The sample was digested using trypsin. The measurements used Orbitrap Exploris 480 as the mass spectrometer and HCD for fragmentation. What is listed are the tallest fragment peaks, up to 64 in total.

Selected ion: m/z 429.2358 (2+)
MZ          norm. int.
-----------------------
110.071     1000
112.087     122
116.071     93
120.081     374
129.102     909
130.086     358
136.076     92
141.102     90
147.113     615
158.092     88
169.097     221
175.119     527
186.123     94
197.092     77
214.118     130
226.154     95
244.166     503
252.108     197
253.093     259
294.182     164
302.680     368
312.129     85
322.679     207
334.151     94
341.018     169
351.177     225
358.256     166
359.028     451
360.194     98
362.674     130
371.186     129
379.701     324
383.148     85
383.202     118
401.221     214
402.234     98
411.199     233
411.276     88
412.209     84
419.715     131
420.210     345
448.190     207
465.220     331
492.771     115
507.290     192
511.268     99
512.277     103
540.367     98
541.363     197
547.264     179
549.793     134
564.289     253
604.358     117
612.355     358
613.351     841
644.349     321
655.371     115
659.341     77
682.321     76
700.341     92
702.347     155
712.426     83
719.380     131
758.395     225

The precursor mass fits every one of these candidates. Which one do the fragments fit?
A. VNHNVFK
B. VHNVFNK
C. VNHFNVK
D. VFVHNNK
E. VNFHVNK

Answer A: VNHNVFK. Matched b and y ions stand at 11 for A, 5 for B, 8 for C, 3 for D and 6 for E.

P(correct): 99%
Ions assigned: {"Imm-H": 110.07, "Imm-F": 120.08, "y1-H2O": 129.10, "y1-NH3": 130.09, "y1": 147.11, "a2": 186.12, "b2-NH3": 197.09, "b2": 214.12, "y2": 294.18, "y5^2": 322.68, "b3-NH3": 334.15, "b3": 351.18, "y6-NH3^2": 371.19, "y6^2": 379.70, "b4-NH3": 448.19, "b4": 465.22, "y4": 507.29, "b5-NH3": 547.26, "b5": 564.29, "y5": 644.35, "y6": 758.40}